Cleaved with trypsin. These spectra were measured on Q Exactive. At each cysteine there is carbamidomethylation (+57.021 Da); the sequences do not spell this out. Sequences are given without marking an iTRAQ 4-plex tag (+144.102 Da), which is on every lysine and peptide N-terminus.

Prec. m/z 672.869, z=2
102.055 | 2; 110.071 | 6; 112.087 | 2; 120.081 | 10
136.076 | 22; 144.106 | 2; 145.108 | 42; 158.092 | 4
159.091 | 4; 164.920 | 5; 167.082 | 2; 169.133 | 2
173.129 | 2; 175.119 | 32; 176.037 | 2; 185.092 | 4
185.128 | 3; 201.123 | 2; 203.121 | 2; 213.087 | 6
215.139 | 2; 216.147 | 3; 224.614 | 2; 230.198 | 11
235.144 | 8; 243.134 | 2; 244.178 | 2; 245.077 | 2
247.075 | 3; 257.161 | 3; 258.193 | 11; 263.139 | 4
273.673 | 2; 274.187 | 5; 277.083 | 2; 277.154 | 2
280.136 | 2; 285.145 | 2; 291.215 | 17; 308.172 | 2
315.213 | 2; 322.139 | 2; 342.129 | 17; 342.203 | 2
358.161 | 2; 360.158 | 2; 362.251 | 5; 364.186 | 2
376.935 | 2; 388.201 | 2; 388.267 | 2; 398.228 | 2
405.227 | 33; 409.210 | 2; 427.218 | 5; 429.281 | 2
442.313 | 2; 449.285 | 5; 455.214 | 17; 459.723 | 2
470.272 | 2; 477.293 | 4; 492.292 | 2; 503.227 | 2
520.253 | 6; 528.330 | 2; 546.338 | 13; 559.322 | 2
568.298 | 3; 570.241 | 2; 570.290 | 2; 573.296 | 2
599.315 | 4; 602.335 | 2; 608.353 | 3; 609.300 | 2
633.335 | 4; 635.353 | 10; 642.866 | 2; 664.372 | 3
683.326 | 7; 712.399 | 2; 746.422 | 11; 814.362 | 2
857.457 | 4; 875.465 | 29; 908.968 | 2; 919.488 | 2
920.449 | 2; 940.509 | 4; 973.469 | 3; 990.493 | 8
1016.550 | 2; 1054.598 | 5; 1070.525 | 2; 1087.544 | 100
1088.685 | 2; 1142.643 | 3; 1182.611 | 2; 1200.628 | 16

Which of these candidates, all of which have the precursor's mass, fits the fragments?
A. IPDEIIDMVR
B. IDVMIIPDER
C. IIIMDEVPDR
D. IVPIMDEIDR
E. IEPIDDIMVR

(A)
b and y ions with a match: 14 for A, 3 for B, 3 for C, 3 for D and 8 for E.

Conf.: 99%
Peak annotations:
102.055	immonium E
112.087	immonium R-NH3
145.108	tag ion
158.092	y1-NH3
175.119	y1
185.092	internal-PD-CO
213.087	internal-PD
215.139	internal-EI-CO
230.198	a1
243.134	internal-EI
245.077	internal-DE
247.075	internal-DM
257.161	y2-NH3
258.193	b1
274.187	y2
342.129	internal-PDE
342.203	internal-IID
358.161	internal-DEI
360.158	internal-IDM
388.201	y3-NH3
405.227	y3
455.214	internal-PDEI
470.272	b3
503.227	y4-NH3
520.253	y4
568.298	internal-PDEII
599.315	b4
633.335	y5
683.326	internal-PDEIID
712.399	b5
746.422	y6
857.457	y7-H2O
875.465	y7
940.509	b7
973.469	y8-NH3
990.493	y8
1070.525	y9-NH3
1087.544	y9